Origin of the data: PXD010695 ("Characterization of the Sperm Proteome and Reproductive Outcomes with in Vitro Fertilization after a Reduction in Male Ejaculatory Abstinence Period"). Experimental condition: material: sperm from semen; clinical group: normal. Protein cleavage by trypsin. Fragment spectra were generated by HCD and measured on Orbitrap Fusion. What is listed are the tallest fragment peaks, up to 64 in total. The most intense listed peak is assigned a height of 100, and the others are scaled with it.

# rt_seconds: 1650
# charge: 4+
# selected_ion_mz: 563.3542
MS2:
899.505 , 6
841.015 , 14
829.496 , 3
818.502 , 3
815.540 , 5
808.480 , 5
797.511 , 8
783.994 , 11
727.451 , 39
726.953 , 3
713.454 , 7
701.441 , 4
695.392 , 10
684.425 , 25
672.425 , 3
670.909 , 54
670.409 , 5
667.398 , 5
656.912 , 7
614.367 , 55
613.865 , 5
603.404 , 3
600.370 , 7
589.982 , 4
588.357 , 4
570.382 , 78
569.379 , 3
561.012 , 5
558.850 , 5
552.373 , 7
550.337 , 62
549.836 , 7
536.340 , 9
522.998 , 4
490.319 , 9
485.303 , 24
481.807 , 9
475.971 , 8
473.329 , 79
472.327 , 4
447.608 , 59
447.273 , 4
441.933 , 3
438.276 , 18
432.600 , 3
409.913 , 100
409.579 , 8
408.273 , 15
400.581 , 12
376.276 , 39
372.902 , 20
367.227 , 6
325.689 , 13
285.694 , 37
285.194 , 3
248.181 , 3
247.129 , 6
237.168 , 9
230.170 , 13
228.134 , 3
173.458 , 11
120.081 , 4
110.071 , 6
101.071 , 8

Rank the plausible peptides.
(tmt)-LK(tmt)DFHQLLLNPPK(tmt)
Confidence: 99%
Lower-ranked matches: nothing close

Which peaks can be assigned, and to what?
101.071: imm. Q, 110.071: imm. H, 120.081: imm. F, 228.134: internal LN, 230.170: whole tag, 237.168: y2++, 285.694: y3++, 367.227: b5+++, 376.276: y1, 408.273: b3++, 409.913: b6+++, 447.608: b7+++, 473.329: y2, 481.807: b4++, 485.303: b8+++, 522.998: b9+++, 550.337: b5++, 552.373: y3-H2O, 558.850: precursor-H2O++++, 561.012: b10+++, 570.382: y3, 614.367: b6++, 667.398: y4-NH3, 670.909: b7++, 684.425: y4, 727.451: b8++, 783.994: b9++, 797.511: y5, 815.540: b3, 841.015: b10++

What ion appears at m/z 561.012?
The identity of the m/z 561.012 peak is b10+++: the first 10 residues (LKDFHQLLLN), charge 3+.